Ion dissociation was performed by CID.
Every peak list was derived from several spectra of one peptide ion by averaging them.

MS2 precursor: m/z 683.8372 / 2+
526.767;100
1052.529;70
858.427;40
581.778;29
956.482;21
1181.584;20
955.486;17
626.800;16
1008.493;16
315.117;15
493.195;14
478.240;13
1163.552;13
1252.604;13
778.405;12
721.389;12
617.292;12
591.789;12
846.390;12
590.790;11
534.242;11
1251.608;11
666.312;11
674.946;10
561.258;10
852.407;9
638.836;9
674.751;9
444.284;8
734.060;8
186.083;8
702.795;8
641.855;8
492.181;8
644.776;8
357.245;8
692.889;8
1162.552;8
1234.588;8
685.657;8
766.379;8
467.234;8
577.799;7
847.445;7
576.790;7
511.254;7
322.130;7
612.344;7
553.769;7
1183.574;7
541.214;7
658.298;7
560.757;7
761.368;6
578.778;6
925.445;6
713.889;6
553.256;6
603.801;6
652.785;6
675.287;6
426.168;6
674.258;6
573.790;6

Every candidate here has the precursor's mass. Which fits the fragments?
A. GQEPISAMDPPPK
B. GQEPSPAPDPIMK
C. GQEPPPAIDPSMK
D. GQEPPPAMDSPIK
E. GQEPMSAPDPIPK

D
Ion types: b and y; matched: 6 for A, 6 for B, 8 for C, 10 for D and 7 for E.

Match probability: 0.99
Fragment annotation: 186.083 [b2]; 315.117 [b3]; 357.245 [y3]; 444.284 [y4]; 478.240 [y9^2]; 526.767 [y10^2]; 761.368 [y7]; 858.427 [y8]; 955.486 [y9]; 956.482 [y9+i]; 1052.529 [y10]; 1163.552 [y11-18]; 1181.584 [y11]